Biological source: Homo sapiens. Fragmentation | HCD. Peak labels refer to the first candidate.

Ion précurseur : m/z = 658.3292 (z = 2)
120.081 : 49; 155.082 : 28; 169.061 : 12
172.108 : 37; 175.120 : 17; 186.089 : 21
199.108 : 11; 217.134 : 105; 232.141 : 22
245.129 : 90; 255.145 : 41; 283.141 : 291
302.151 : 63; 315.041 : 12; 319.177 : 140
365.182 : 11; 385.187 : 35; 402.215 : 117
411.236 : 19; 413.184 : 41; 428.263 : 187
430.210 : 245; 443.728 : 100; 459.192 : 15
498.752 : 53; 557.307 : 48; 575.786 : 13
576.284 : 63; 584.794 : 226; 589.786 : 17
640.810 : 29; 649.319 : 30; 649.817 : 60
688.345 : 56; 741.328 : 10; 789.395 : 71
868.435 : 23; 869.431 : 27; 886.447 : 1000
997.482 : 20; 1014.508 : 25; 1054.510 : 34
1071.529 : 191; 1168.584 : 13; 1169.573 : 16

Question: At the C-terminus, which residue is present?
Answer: R (arginine).

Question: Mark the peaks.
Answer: 175.120 y1 +R, 232.141 y2 +G, 428.263 y4 +PV, 557.307 y5 +E, 688.345 y6 +M, 789.395 y7 +T, 886.447 y8 +P, 443.728 y8^2+, 1014.508 y9 +Q, 1071.529 y10 +G, 1168.584 y11 +P, 584.794 y11^2+, 245.129 b2 +FP, 302.151 b3 +G, 430.210 b4 +Q, 411.236 y4-NH3, 868.435 y8-H2O, 997.482 y9-NH3, 498.752 y9-H2O^2+, 1054.510 y10-NH3, 575.786 y11-H2O^2+, 576.284 y11-NH3^2+, 413.184 b4-NH3, 217.134 a2, 402.215 a4, 649.319 parent-H2O^2+, 649.817 parent-NH3^2+, 155.082 internal-PG, 186.089 internal-GQ, 199.108 internal-PT, 283.141 internal-PGQ, 459.192 internal-PTME, 120.081 immonium F

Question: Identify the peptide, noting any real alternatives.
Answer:
1. FPGQPTMEPVGR [0.99]

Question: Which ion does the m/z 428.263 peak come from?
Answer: At m/z 428.263: y4, corresponding to the last 4 residues (PVGR), charge 1+.